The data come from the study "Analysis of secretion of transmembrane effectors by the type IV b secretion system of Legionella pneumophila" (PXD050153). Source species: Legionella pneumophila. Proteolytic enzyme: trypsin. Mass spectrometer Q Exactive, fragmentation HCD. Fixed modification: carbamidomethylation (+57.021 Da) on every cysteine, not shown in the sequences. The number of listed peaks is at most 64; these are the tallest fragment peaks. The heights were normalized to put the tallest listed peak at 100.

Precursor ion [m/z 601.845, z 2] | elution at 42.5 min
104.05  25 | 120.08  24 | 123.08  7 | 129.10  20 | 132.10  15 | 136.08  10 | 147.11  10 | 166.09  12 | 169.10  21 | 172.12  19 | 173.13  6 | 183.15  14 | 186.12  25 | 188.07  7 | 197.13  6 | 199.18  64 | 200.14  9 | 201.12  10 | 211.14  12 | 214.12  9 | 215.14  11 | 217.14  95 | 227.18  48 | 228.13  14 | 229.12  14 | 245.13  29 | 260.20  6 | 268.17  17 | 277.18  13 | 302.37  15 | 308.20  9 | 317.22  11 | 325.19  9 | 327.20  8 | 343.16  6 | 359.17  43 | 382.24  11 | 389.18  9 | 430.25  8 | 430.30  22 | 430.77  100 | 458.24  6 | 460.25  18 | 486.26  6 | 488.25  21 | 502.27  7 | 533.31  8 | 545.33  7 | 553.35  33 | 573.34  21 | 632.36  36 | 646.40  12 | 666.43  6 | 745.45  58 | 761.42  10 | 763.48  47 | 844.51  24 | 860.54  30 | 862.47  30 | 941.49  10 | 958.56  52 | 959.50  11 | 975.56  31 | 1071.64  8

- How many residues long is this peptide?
  11 amino acid residues.

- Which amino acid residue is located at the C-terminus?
  Lysine, symbol K.

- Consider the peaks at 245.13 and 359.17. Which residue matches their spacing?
  The step is 114.04; asparagine (N) has residue mass 114.04 and matches it.

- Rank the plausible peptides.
  #1 MLNVISDLGIK (0.99)

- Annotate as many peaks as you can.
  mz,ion
217.14,a2
745.45,y7
958.56,y9
359.17,b3
632.36,y6
245.13,b2
104.05,M immonium
844.51,y8
430.30,y4
129.10,y1-18
317.22,y3
147.11,y1
327.20,internal-LNV
1071.64,y10
430.25,a4
545.33,y5
458.24,b4
260.20,y2